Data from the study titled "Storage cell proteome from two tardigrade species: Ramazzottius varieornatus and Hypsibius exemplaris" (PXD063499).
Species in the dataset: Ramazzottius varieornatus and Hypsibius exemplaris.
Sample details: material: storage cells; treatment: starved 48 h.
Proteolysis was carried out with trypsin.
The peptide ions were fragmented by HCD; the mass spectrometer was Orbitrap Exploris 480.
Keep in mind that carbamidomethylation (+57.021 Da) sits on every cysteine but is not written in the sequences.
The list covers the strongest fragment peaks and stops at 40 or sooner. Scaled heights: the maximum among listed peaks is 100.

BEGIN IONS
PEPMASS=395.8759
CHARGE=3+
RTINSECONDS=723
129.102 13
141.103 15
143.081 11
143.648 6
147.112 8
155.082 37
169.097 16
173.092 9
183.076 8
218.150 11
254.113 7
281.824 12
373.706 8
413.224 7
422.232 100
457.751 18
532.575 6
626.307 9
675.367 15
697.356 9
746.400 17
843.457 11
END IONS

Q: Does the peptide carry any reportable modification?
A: Modifications to report: none.

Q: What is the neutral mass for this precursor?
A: Result 1184.606 Da; calc: (m/z − 1.00728) × 3.

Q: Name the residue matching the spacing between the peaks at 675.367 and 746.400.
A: The gap comes to 71.033. The residue that fits is alanine (A), residue mass 71.037.

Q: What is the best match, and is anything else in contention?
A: EAAAPAAKEEAK
Estimated confidence: 99%

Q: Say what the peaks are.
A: 129.102 y1-H2O; 141.103 internal AP-CO; 143.081 internal AA; 147.112 y1; 169.097 internal AP; 173.092 a2; 183.076 b2-H2O; 218.150 y2; 254.113 b3-H2O; 373.706 y7^2; 413.224 y8-H2O^2; 422.232 y8^2; 457.751 y9^2; 675.367 y6; 746.400 y7; 843.457 y8

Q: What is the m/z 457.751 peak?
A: At m/z 457.751: y9^2, corresponding to the last 9 residues (APAAKEEAK), charge 2+.